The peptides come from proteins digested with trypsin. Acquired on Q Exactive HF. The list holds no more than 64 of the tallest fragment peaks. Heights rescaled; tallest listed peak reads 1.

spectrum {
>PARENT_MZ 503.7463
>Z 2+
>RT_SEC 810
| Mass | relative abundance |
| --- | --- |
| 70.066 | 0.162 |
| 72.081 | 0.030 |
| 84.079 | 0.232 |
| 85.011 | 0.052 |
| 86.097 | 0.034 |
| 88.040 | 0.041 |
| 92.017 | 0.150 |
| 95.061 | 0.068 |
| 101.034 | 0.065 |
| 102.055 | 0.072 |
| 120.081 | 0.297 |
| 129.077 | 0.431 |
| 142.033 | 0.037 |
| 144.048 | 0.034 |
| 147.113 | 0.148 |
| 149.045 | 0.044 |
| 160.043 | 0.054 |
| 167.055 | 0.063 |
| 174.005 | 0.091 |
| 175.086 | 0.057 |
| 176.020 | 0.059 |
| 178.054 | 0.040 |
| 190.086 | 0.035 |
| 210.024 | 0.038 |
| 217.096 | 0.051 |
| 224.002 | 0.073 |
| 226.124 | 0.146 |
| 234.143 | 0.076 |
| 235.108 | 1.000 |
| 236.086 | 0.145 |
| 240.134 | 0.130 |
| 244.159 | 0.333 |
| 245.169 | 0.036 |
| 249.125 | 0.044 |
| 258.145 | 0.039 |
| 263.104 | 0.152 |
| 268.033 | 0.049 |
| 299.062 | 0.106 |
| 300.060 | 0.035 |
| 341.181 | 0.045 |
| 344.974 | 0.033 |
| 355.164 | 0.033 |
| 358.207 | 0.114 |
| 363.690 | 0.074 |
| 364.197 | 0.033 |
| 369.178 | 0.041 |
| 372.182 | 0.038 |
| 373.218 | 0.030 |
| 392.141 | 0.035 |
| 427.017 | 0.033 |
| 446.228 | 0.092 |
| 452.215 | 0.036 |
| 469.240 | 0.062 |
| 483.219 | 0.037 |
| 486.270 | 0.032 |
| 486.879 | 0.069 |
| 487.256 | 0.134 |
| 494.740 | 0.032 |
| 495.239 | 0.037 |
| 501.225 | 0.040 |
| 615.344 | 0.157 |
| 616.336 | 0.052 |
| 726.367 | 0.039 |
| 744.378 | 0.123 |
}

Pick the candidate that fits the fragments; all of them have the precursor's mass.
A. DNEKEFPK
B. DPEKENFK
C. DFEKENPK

DFEKENPK, candidate C. b and y ions matched: 2 for A, 2 for B and 8 for C.

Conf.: almost certain
What each peak is: 147.113 (y(1) +K), 358.207 (y(3) +NP), 487.256 (y(4) +E), 615.344 (y(5) +K), 744.378 (y(6) +E), 446.228 (y(7)^2+ +F), 263.104 (b(2) +DF), 392.141 (b(3) +E), 341.181 (y(3)-NH3), 469.240 (y(4)-H2O), 726.367 (y(6)-H2O), 363.690 (y(6)-H2O^2+), 88.040 (a(1)), 235.108 (a(2)), 494.740 (p-H2O^2+), 495.239 (p-NH3^2+), 240.134 (internal-EK-H2O), 258.145 (internal-EK), 501.225 (internal-EKEN), 70.066 (Imm-P), 102.055 (Imm-E), 120.081 (Imm-F)